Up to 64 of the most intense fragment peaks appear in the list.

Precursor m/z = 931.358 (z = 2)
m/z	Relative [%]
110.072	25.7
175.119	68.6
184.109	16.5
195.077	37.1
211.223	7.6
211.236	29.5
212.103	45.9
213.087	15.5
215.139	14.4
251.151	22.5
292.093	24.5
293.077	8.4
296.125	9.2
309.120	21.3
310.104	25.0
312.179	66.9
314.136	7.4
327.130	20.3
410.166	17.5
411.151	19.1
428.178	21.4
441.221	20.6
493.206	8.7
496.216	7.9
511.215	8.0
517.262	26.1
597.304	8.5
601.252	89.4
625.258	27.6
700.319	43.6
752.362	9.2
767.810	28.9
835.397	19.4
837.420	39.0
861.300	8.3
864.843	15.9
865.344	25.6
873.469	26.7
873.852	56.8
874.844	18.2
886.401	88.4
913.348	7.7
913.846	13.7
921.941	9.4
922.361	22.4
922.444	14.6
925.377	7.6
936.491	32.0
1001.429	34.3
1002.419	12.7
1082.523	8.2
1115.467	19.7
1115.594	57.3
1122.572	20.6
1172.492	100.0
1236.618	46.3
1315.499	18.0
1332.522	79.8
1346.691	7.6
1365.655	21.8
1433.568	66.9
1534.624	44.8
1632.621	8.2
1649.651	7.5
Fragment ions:
  110.07 immonium H
  175.12 y1
  184.11 a2
  195.08 b2-NH3
  212.10 b2
  213.09 internal-PD
  296.13 internal-PDT-H2O
  309.12 b3-H2O
  310.10 b3-NH3
  312.18 y2
  314.14 internal-PDT
  327.13 b3
  410.17 b4-H2O
  411.15 b4-NH3
  428.18 b4
  441.22 y3
  511.22 b5-H2O
  601.25 y4
  700.32 y5
  767.81 y12++
  864.84 y14-H2O++
  865.34 y14-NH3++
  873.85 y14++
  886.40 y6
  922.36 parent-NH3++
  1001.43 y7
  1115.47 y8
  1172.49 y9
  1315.50 y10-NH3
  1332.52 y10
  1433.57 y11
  1534.62 y12
  1632.62 y13-NH3
  1649.65 y13
Best match: NPDTTC(+57.02)GNDWVC(+57.02)EHR selected as M+1, probability 90%
PTMs: carbamidomethylation on C6 and carbamidomethylation on C12
Measured neutral mass: 1860.701 Da (M+1 peak)
Order not shown by the fragments: none

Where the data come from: Organism(s): Homo sapiens. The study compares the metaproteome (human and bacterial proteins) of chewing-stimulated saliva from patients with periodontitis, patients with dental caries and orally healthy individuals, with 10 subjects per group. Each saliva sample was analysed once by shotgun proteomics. Experimental condition: material: stimulated saliva; extract: LysC and trypsin digest; method: nano-LC C18 reversed phase, Q Exactive HF, top12 DDA HCD. Acquired with HCD fragmentation.